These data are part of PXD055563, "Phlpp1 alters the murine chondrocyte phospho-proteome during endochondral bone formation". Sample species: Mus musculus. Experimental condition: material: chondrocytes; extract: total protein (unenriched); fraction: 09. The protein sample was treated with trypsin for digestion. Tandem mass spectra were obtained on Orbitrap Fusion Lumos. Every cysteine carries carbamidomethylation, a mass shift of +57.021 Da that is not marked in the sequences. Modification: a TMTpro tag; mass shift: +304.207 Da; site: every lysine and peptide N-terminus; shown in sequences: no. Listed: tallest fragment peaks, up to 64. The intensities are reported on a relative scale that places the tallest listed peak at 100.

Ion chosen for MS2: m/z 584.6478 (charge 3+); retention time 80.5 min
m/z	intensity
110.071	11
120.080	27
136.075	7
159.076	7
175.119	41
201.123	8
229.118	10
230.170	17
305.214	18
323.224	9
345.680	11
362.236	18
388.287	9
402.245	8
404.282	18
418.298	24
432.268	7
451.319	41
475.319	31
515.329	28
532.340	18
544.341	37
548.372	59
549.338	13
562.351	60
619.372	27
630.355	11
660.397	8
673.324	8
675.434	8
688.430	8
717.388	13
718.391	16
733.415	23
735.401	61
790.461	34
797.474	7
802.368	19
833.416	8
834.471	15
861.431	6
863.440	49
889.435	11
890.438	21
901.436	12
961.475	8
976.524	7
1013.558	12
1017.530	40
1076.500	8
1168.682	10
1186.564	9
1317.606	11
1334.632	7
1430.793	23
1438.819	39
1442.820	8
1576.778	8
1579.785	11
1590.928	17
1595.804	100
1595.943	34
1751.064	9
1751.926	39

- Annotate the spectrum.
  {"175.119": "y1+ +R", "432.268": "y3+ +TR", "345.680": "y5++ +EE", "1017.530": "y8+ +VVE", "1334.632": "y11+ +MAD", "418.298": "b1+ +L", "549.338": "b2+ +M", "735.401": "b4+ +AD", "834.471": "b5+ +V", "673.324": "y5-NH3+", "802.368": "y6-NH3+", "901.436": "y7-NH3+", "1186.564": "y10-NH3+", "1317.606": "y11-NH3+", "717.388": "b4-H2O+", "1751.926": "parent+", "305.214": "intact tag"}

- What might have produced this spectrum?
  LMADVVEEETRR, confident, 99%